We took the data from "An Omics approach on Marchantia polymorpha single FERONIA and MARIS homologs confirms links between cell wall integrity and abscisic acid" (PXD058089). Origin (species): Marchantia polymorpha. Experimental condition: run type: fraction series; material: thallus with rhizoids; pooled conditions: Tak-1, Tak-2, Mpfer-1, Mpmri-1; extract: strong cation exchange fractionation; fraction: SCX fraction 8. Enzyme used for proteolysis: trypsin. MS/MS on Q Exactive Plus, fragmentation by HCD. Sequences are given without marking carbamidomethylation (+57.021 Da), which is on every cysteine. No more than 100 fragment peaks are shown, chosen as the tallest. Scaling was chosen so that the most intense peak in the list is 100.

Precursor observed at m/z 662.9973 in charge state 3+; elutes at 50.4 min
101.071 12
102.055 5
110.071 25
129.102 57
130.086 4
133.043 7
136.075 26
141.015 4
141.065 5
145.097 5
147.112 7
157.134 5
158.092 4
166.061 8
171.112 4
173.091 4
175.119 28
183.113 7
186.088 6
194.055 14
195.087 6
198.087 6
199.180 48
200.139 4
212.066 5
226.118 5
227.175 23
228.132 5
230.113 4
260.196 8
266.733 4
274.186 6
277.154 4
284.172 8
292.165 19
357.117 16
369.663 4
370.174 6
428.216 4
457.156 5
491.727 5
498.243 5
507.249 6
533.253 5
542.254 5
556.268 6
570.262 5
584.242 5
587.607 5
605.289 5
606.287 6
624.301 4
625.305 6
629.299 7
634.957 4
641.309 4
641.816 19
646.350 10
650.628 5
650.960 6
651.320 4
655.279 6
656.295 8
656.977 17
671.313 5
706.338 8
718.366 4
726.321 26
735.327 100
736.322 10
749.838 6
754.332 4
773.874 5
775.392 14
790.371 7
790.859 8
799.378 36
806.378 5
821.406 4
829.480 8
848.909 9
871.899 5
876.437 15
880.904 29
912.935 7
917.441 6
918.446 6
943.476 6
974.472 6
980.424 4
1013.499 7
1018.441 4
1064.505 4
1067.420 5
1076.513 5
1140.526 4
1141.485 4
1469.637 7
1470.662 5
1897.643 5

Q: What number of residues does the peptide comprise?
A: 17 residues long.

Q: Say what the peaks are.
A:
102.055	imm. E
110.071	imm. H
136.075	imm. Y
158.092	y1-NH3+
175.119	y1+
199.180	a2+
227.175	b2+
277.154	internal IY
292.165	internal YK
457.156	internal PDED
498.243	y9-H2O++
507.249	y9++
533.253	y14+++
556.268	b9++
587.607	y15+++
629.299	y11++
646.350	y6+
671.313	b11++
726.321	y13-H2O++
735.327	y13++
775.392	y7+
790.371	y14-H2O++
790.859	y14-NH3++
799.378	y14++
871.899	y15-H2O++
876.437	y8+
880.904	y15++
974.472	b8+
1013.499	y9+
1469.637	y13+

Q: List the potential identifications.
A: LIYKPDEDHTEAESALR 0.99